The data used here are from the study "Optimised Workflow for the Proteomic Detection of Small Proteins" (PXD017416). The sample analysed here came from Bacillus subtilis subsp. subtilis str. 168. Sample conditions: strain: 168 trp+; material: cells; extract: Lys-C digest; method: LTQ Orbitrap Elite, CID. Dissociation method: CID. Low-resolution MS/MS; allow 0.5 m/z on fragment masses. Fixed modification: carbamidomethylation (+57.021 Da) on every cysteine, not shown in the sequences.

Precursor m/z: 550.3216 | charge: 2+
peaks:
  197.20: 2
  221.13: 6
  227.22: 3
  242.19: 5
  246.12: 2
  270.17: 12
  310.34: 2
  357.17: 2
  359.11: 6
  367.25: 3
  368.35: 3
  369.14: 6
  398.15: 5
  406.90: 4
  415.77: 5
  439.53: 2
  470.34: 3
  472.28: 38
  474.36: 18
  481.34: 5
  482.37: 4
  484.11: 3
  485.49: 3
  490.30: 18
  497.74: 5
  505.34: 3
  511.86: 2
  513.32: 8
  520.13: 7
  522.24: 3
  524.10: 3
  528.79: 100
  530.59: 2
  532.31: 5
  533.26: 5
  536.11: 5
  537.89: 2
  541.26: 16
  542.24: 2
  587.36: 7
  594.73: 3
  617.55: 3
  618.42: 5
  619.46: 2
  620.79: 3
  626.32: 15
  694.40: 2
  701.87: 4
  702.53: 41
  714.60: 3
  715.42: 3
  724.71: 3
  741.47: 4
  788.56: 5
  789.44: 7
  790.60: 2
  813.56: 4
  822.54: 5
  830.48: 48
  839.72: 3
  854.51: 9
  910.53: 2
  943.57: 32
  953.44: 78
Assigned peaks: {"242.19": "a2", "246.12": "y2", "270.17": "b2", "398.15": "b3", "472.28": "y8^2", "474.36": "y4", "513.32": "b4", "541.26": "precursor-H2O^2", "587.36": "y5", "626.32": "b5", "702.53": "y6", "741.47": "b6", "830.48": "y7", "854.51": "b7", "943.57": "y8", "953.44": "b8"}
What it could be:
* [Carbamyl]-LLQDIDLVK, good
Modifications: carbamylation on the N-terminus
Elemental formula: C49H86N12O16
Monoisotopic mass: 1098.6285 Da
Error: +0.2 ppm
Explained intensity: 55%
Observed mass: 1098.629 Da
Order not shown by the fragments: none